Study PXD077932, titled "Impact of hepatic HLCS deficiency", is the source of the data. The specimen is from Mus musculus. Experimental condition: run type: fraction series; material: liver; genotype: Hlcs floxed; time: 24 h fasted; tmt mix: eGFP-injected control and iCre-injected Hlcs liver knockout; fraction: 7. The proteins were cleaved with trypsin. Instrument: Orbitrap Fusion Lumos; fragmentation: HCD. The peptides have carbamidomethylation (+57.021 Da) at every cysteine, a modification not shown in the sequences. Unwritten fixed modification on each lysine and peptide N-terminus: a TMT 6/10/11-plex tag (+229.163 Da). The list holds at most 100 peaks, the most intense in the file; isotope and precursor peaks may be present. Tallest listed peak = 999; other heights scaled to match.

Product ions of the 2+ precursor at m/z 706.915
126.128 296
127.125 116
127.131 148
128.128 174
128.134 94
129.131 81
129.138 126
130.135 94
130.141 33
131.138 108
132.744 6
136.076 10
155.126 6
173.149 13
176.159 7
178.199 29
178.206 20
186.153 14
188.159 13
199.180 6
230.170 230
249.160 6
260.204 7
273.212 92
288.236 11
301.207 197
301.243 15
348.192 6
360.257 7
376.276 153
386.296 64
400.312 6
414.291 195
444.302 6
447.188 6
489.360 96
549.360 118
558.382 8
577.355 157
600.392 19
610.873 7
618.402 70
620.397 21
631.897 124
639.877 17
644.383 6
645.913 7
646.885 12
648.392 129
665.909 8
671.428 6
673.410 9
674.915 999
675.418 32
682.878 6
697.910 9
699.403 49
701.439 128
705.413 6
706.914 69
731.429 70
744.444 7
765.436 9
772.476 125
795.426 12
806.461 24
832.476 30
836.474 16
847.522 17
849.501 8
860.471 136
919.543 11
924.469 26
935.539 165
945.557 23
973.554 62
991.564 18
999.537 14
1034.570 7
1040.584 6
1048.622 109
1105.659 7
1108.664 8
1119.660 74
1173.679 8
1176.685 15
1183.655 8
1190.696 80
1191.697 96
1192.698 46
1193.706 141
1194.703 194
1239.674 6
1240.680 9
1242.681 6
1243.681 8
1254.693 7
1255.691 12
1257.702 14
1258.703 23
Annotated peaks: 376.276 (y1); 489.360 (y2); 618.402 (y3); 765.436 (y4); 836.474 (y5); 999.537 (y6); 301.207 (b1); 414.291 (b2); 577.355 (b3); 648.392 (b4); 795.426 (b5); 924.469 (b6); 600.392 (y3-H2O); 701.439 (y4-CH4SO); 772.476 (y5-CH4SO); 935.539 (y6-CH4SO); 1048.622 (y7-CH4SO); 731.429 (b5-CH4SO); 860.471 (b6-CH4SO); 973.554 (b7-CH4SO); 273.212 (a1); 386.296 (a2); 549.360 (a3); 620.397 (a4); 674.915 (precursor-CH4SO(2+)); 697.910 (precursor-H2O(2+)); 706.914 (precursor(2+)); 348.192 (internal LYA); 136.076 (Y immonium); 230.170 (intact tag); 126.128 (reporter ion); 127.125 (reporter ion); 127.131 (reporter ion); 128.128 (reporter ion); 128.134 (reporter ion); 129.131 (reporter ion); 129.138 (reporter ion); 130.135 (reporter ion); 130.141 (reporter ion); 131.138 (reporter ion); 675.418 (precursor-CH4SO(2+)+i)
Putative IDs:
1. ALYAM(ox)EIK (confidence 99%)
Chemical formula: C59[13C]8H111N11[15N]2O17S
Theoretical neutral mass: 1411.8151 Da
Bond coverage: 7 of 7
Neutral mass: 1411.815 Da
Order not shown by the fragments: none